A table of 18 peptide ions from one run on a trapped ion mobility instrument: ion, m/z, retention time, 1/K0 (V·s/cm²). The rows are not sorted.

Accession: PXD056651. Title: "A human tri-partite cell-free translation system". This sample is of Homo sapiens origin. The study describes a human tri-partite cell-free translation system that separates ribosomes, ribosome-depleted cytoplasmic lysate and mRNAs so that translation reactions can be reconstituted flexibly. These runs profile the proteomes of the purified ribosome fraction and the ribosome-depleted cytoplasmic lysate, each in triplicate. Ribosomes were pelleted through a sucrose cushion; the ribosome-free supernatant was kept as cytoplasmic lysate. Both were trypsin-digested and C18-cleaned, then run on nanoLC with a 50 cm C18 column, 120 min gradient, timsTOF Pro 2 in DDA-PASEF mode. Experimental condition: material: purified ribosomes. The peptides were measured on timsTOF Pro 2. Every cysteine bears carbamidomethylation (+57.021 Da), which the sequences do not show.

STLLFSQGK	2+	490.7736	48.2	0.834
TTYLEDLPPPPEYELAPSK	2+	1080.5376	86.4	1.195
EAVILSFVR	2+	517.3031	81.8	0.828
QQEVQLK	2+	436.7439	18.0	0.805
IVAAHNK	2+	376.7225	5.5	0.735
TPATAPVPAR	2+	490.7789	24.9	0.848
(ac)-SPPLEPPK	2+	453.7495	31.9	0.788
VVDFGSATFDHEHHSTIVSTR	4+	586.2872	48.3	0.900
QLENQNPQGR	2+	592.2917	10.7	0.872
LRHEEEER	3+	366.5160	6.1	0.728
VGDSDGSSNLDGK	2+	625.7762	13.9	0.880
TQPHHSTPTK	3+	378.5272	4.2	0.692
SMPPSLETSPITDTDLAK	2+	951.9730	75.5	1.125
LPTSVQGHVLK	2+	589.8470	35.1	0.923
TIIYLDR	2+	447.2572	52.2	0.774
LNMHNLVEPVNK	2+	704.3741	49.4	1.008
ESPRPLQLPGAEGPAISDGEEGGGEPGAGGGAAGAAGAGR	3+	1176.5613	65.6	1.088
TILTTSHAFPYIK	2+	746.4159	67.2	1.037